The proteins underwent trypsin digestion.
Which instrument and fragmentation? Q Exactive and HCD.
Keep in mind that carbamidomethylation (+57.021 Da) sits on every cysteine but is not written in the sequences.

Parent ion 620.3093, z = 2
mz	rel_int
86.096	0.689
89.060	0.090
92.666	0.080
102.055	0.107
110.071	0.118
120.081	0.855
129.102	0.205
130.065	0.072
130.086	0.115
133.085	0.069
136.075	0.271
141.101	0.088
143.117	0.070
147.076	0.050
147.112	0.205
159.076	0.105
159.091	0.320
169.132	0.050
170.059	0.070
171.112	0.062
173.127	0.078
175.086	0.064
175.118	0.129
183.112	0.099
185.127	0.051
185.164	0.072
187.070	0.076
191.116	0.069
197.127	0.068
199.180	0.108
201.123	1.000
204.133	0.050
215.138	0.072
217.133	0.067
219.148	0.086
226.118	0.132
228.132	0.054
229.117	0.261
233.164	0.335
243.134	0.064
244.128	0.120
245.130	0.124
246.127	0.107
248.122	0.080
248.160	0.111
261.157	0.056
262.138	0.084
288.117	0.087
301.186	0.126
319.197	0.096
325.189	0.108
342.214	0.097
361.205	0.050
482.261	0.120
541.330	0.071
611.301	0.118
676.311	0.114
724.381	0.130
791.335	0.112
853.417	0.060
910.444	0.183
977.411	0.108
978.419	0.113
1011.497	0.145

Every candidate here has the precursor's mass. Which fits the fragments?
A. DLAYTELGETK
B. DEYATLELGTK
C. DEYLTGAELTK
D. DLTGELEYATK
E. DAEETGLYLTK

Candidate D, DLTGELEYATK. b and y ions that find a matching peak: 4 for A, 2 for B, 2 for C, 10 for D and 4 for E.

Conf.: almost certain, 99%
Peaks accounted for: 147.112 [y1], 248.160 [y2], 319.197 [y3], 482.261 [y4], 611.301 [y5], 724.381 [y6], 853.417 [y7], 910.444 [y8], 1011.497 [y9], 229.117 [b2], 129.102 [y1-H2O], 130.086 [y1-NH3], 301.186 [y3-H2O], 201.123 [a2], 288.117 [int. TGE], 86.096 [immonium L/I], 102.055 [immonium E], 136.075 [immonium Y]